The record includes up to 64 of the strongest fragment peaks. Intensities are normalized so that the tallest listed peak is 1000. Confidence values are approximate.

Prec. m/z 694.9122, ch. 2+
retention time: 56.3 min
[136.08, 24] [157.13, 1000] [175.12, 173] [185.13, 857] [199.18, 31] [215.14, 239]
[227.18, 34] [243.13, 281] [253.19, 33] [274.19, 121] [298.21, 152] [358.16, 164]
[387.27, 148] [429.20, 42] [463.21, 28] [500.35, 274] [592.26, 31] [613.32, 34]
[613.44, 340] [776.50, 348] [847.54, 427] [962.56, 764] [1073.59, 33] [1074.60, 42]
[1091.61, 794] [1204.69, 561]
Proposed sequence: AILEDAYILLVR
Confidence: confident, 99%
Alternatives: none close
Calculated mass: 1387.8075 Da; Precursor error: +1.7 ppm; Share of listed intensity explained: 98%; Cleavages seen: 10 of 11; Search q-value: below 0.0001; Observed mass: 1387.810 Da; Order not shown by the fragments: A1-I2
Fragment matches:
175.12: y(1)
274.19: y(2)
387.27: y(3)
500.35: y(4)
613.44: y(5)
776.50: y(6)
847.54: y(7)
962.56: y(8)
1091.61: y(9)
1204.69: y(10)
185.13: b(2)
298.21: b(3)
613.32: b(6)
1073.59: y(9)-H2O
157.13: a(2)
199.18: internal IL-CO
215.14: internal LE-CO
227.18: internal IL
243.13: internal LE
358.16: internal LED
429.20: internal LEDA
463.21: internal DAYI
136.08: Imm-Y

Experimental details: The sample originates from Amycolatopsis mediterranei S699. Experimental condition: material: cells. The digestion used trypsin. Measured on Q Exactive.